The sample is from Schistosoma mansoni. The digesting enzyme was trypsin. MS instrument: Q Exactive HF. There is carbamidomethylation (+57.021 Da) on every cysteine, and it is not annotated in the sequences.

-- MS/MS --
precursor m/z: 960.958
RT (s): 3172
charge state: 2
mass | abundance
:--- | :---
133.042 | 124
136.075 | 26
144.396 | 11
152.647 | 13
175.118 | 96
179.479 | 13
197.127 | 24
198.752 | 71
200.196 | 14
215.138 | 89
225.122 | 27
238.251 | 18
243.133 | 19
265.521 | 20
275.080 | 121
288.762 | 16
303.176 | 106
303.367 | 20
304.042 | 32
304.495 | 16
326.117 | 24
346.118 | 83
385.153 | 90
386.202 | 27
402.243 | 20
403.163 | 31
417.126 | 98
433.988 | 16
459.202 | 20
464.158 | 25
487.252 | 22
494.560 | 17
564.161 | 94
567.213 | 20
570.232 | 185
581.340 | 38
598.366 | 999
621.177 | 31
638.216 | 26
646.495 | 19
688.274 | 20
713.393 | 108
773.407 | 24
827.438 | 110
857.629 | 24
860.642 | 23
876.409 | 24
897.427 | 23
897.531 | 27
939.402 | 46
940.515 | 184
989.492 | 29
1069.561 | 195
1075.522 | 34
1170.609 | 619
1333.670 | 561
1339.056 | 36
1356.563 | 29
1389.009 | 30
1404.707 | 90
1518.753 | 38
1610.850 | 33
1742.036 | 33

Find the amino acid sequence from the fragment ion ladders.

Precursor m/z 960.958, charge 2+, neutral mass 1919.901 Da.

Start at 19.018 (water plus a proton) and follow the y series from the C-terminus:
y1 175.118: +156.100 = R
y2 303.176: +128.058 = Q
y3 402.243: +99.067 = V
y5 598.366: +196.123 = possibly P + V (order not shown)
y6 713.393: +115.027 = D
y7 827.438: +114.045 = N
y8 940.515: +113.077 = L/I
y9 1069.561: +129.046 = E
y10 1170.609: +101.048 = T
y11 1333.670: +163.061 = Y
y12 1404.707: +71.037 = A
y13 1518.753: +114.046 = N
Last y ion to MH+: 402.16 = a gap, not read here

b series | from N-terminus | start H+ (1.007):
b2 243.133: +242.126 = possibly E + L/I, or K + N (order not shown)
b3 403.163: +160.030 = C(+57.02)

These singly charged ions give only part of the sequence: <242.126>CNAYTELND<196.123>VQR. Each L may be isoleucine.

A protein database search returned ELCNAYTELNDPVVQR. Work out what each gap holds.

- EL: calculated 242.127, observed 242.126
- PV: calculated 196.121, observed 196.123
Total: 1919.905 Da calculated, 1919.901 Da from the precursor.

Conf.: 0.99
Peak identities: [(175.118, "y_1"), (303.176, "y_2"), (402.243, "y_3"), (598.366, "y_5"), (713.393, "y_6"), (827.438, "y_7"), (940.515, "y_8"), (1069.561, "y_9"), (1170.609, "y_10"), (1333.670, "y_11"), (1404.707, "y_12"), (1518.753, "y_13"), (243.133, "b_2"), (403.163, "b_3"), (581.340, "y_5-NH3"), (225.122, "b_2-H2O"), (385.153, "b_3-H2O"), (570.232, "b_5-H2O"), (215.138, "a_2"), (197.127, "int. PV"), (275.080, "int. CN"), (346.118, "int. CNA"), (459.202, "int. LCNA"), (133.042, "immonium C(cam)"), (136.075, "immonium Y")]